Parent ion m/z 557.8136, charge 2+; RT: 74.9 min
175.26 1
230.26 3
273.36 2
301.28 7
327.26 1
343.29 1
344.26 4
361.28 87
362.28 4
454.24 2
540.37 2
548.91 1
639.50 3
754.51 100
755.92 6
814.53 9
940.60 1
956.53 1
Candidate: (+229.16)-APAAVDWR [very high]
Modifications: a TMT 6/10/11-plex tag on the N-terminus
Elemental formula: C48[13C]4H80N13[15N]O13
Calculated mass: 1113.6134 Da
Precursor mass error: -0.7 ppm
Matched intensity: 94%
Bond coverage: 5 of 7
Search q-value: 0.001
From protein: Cysteine proteinase 3 (PAPYR_4422, A0ABQ8UKC4)
Organism: Paratrimastix pyriformis
Residues the ladder does not order: P2-A4
Identified fragments: 175.26 = y1+, 361.28 = y2+, 814.53 = y7+, 301.28 = b1+, 540.37 = b4+, 639.50 = b5+, 754.51 = b6+, 940.60 = b7+, 343.29 = y2-H2O+, 344.26 = y2-NH3+, 273.36 = a1+, 362.28 = y2+ M+1

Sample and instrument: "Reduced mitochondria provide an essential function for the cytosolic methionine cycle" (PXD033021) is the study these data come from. The sample was obtained from Paratrimastix pyriformis. Recorded for this sample: material: cells; tmt channels: differential centrifugation subcellular fractions (LOPIT). Proteins were digested with trypsin. MS instrument: Orbitrap Fusion | fragmentation: CID. The fragment scans are low resolution (about ±0.5 m/z).